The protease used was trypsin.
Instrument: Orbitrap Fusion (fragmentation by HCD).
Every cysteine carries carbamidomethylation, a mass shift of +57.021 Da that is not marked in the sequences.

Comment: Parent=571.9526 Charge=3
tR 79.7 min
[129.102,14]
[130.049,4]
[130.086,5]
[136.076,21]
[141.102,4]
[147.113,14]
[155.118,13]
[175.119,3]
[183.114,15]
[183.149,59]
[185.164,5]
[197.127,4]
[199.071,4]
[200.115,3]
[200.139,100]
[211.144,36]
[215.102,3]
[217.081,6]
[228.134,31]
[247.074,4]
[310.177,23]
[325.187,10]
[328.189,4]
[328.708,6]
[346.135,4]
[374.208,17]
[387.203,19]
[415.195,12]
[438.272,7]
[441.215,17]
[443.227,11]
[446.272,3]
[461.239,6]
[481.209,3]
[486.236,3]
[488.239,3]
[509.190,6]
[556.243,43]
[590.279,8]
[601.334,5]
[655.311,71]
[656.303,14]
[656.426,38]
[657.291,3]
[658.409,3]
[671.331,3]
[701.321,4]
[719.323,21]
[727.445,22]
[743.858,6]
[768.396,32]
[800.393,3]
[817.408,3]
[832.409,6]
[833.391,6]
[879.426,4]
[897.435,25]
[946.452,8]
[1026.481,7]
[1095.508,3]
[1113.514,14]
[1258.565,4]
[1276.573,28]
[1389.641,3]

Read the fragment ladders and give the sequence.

Precursor record: m/z 571.9526 | charge 3+ | neutral mass 1712.836 Da.

y series from the C-terminal end, starting value H2O + H+ (19.018):
y1 147.113: +128.095 = K
y2 310.177: +163.064 = Y
y3 441.215: +131.038 = M
y4 556.243: +115.028 = D
y5 655.311: +99.068 = V
y6 768.396: +113.085 = L/I
y7 897.435: +129.039 = E
y8 1026.481: +129.046 = E
y9 1113.514: +87.033 = S
y10 1276.573: +163.059 = Y
From the last y ion up to MH+: 437.27 = residues not identified by this step

The b series goes from the N-terminus, and its starting value is a proton (1.007):
b2 228.134: +227.127 = a mass that would fit A + R, or L/I + N, or Q + V
b3 325.187: +97.053 = P
b4 438.272: +113.085 = L/I
b5 601.334: +163.062 = Y
b7 817.408: +216.074 = a mass that would fit D + T, or E + S
b8 946.452: +129.044 = E

So far the sequence reads [227.127 Da]PLYSEELVDMYK, with masses in place of the unread parts. Read L as L or I.

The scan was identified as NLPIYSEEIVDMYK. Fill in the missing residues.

227.127: NL, 227.127 by calculation
The whole peptide comes to 1712.833 Da, against 1712.836 measured.

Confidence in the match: 99%
Marked peaks:
mz,ion
200.139,a2
655.311,y5
183.149,LP-CO internal
556.243,y4
211.144,LP internal
768.396,y6
228.134,b2
1276.573,y10
897.435,y7
310.177,y2
719.323,PIYSEE internal
136.076,imm. Y
441.215,y3
374.208,PIY internal
1113.514,y9
129.102,y1-H2O
147.113,y1
325.187,b3
946.452,b8
590.279,PIYSE internal
438.272,b4
1026.481,y8
217.081,SE internal
743.858,y12 2+
461.239,PIYS internal
509.190,YSEE internal
601.334,b5
130.086,y1-NH3
1258.565,y10-H2O
199.071,SE-H2O internal
879.426,y7-H2O
247.074,DM internal
328.189,IVD internal
817.408,b7
215.102,VD internal
1095.508,y9-H2O